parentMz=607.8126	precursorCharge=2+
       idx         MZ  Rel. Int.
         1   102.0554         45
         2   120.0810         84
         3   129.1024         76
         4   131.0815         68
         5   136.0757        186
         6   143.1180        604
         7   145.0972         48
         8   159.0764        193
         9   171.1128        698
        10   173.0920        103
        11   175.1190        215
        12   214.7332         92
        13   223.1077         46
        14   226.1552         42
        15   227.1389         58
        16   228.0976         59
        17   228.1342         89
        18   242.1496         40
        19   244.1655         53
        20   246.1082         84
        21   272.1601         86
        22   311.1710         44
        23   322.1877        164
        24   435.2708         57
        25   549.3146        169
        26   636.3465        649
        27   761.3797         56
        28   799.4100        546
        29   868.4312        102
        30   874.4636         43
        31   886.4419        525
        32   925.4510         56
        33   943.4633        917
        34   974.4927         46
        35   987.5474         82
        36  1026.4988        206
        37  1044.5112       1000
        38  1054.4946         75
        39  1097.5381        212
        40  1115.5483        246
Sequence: VATGSYSNLFR
Estimated probability: 0.99
Close rivals: none found
Modifications: none
Formula: C54H83N15O17
Precursor mass error: +1.2 ppm
Bond coverage: 10 of 10
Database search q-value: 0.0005
Neutral mass: 1213.611 Da
Order not fixed by the main ion series: none
Ion assignments:
175.1190,y(1)
322.1877,y(2)
435.2708,y(3)
549.3146,y(4)
636.3465,y(5)
799.4100,y(6)
886.4419,y(7)
943.4633,y(8)
1044.5112,y(9)
1115.5483,y(10)
171.1128,b(2)
272.1601,b(3)
868.4312,y(7)-H2O
925.4510,y(8)-H2O
1026.4988,y(9)-H2O
1097.5381,y(10)-H2O
311.1710,b(4)-H2O
143.1180,a(2)
244.1655,a(3)
131.0815,internal TG-CO
145.0972,internal AT-CO
159.0764,internal TG
173.0920,internal AT
228.0976,internal TGS-H2O
228.1342,internal NL
246.1082,internal TGS
120.0810,imm(F)
136.0757,imm(Y)

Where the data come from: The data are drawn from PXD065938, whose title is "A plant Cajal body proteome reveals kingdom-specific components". Sampled organism(s): Nicotiana benthamiana. Sample conditions: material: leaf; extract: streptavidin-enriched biotinylated proteins; treatment: biotin labelling; method: Q Exactive HF, top7; pooled peak list. The sample was digested using trypsin. The software merged each recognised isotope cluster into one peak at charge 1.